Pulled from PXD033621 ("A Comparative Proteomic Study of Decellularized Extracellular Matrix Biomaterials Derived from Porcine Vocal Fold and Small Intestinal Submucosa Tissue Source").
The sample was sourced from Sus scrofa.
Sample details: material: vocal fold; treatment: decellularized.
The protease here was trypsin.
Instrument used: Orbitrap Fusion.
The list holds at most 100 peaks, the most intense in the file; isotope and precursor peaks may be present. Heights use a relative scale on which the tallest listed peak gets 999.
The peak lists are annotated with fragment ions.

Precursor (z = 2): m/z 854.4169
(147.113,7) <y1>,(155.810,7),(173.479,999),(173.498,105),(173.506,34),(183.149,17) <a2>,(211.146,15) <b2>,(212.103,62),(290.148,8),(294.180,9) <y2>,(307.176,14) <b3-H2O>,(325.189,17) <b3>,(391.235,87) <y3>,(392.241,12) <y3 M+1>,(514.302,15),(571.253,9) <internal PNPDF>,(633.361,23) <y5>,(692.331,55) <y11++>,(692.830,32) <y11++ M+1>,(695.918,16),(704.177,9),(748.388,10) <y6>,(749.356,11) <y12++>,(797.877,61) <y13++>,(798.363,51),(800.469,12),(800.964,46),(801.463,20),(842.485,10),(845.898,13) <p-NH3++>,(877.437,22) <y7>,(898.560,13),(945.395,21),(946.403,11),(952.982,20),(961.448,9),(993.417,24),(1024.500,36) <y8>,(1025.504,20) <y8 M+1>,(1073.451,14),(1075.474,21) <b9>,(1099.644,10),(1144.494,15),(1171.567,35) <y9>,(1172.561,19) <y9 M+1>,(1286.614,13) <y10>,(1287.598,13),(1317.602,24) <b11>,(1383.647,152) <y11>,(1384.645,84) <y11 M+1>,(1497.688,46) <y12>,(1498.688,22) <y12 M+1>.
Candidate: IPNPDFFEDLEPFK
Probability: 99%
Mods: none
Chemical formula: C82H114N16O24
Calculated mass: 1706.8192 Da
Matched intensity: 36%
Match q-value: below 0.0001
Neutral mass: 1706.819 Da